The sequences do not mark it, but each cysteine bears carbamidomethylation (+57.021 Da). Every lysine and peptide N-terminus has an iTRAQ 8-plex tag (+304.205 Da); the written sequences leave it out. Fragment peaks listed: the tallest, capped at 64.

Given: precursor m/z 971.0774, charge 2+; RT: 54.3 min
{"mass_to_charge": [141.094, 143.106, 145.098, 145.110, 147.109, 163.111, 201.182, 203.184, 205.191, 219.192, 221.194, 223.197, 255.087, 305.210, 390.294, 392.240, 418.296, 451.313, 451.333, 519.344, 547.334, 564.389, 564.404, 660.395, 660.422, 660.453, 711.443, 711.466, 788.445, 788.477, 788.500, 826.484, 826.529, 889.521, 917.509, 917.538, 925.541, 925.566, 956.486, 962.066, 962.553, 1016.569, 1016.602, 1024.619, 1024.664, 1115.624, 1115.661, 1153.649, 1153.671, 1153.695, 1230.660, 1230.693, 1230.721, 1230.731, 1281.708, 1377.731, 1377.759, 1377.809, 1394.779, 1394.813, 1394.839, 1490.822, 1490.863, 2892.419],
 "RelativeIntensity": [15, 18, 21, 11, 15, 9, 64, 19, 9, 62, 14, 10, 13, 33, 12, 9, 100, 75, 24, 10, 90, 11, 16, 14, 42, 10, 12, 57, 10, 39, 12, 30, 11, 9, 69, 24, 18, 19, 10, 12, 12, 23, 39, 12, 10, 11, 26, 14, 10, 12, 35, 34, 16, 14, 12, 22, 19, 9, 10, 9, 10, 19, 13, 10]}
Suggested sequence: LELQEVVDFLK
Estimated probability: 99%
Other possibilities: none
Modifications: only the fixed ones
Chemical formula: C76[13C]14H149N19[15N]2O25
Precursor error: -2.1 ppm
Bond coverage: 10 of 10
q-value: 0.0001
Order not fixed by the main ion series: none
Marked peaks: 418.296: b1, 547.334: b2, 451.313: y1, 711.466: y3, 660.422: b3, 788.477: b4, 1016.602: b6, 1230.693: b8, 305.210: tag ion, 826.484: y4, 1115.661: b7, 917.538: b5, 925.566: y5, 1490.822: b10, 1377.759: b9, 564.404: y2, 962.066: precursor-H2O²⁺, 962.553: precursor-NH3²⁺, 1024.619: y6, 1153.671: y7, 519.344: a2, 1377.809: y9-NH3, 889.521: a5, 1394.813: y9

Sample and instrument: The sample derives from Arachis hypogaea. Sample details: run type: fraction series; material: shell; extract: high-pH reversed-phase peptide fraction; itraq channels: mixed treatment conditions. Enzyme used for proteolysis: trypsin. Spectra from TripleTOF 5600.